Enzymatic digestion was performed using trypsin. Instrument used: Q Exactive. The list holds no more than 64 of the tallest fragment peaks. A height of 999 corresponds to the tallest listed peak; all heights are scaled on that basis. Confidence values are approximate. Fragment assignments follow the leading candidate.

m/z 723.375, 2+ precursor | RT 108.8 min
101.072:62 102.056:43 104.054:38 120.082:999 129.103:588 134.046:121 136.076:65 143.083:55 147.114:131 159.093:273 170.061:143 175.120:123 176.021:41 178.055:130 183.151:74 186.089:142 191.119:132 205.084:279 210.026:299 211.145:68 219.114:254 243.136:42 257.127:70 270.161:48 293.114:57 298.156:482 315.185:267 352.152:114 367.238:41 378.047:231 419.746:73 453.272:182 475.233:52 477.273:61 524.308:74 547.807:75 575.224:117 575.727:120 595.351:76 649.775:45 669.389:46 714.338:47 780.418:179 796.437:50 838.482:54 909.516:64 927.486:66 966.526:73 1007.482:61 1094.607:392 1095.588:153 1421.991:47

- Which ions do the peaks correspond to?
  134.046 y1 +D, 205.084 y2 +A, 352.152 y3 +F, 315.185 b2 +WK, 838.482 b7, 419.746 b7²⁺, 909.516 b8 +A, 1094.607 b10 +GQ, 547.807 b10²⁺, 298.156 b2-NH3, 143.083 int(AA), 183.151 int(PI-CO), 186.089 int(GQ), 191.119 int(FA-CO), 211.145 int(PI), 219.114 int(FA), 243.136 int(IE), 257.127 int(AGQ), 453.272 int(PIIE), 524.308 int(PIIEA), 595.351 int(PIIEAA), 101.072 imm. Q, 102.056 imm. E, 120.082 imm. F, 159.093 imm. W

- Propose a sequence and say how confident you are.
  WKPIIEAAGQFAD - secure, 99%

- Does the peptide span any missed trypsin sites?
  Zero missed sites.

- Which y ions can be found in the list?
  y1, y2 and y3.